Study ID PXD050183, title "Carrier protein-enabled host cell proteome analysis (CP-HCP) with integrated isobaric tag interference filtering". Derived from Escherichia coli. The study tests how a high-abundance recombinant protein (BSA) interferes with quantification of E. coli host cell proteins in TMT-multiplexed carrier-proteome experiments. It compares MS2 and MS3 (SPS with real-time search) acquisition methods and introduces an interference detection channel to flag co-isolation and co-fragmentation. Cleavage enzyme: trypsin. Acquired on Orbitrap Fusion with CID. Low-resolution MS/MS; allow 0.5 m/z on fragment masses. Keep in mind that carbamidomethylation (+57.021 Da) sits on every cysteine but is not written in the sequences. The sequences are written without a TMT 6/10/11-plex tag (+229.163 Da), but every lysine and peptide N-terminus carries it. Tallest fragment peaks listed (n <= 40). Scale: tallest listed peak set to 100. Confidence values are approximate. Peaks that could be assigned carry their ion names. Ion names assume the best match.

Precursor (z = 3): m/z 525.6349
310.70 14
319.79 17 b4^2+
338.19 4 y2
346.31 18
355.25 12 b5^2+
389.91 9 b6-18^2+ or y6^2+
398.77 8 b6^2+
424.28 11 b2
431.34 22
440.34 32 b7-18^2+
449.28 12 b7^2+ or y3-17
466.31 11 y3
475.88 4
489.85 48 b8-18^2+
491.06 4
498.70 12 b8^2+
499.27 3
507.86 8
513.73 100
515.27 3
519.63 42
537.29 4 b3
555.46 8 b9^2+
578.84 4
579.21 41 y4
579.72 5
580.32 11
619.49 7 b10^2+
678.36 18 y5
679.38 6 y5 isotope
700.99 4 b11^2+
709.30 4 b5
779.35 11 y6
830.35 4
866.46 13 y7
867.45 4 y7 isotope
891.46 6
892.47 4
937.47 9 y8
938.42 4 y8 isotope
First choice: GHLTASTVIQYR [99%]
Mods: only the fixed ones
Calculated monoisotopic mass: 1573.8779 Da
Backbone bonds with an ion: 10 of 11
Source protein: 2-dehydro-3-deoxygluconokinase (kdgK, P37647)
Taxon: Escherichia coli
Neutral mass: 1573.883 Da
Residues whose order the peaks leave open: G1-H2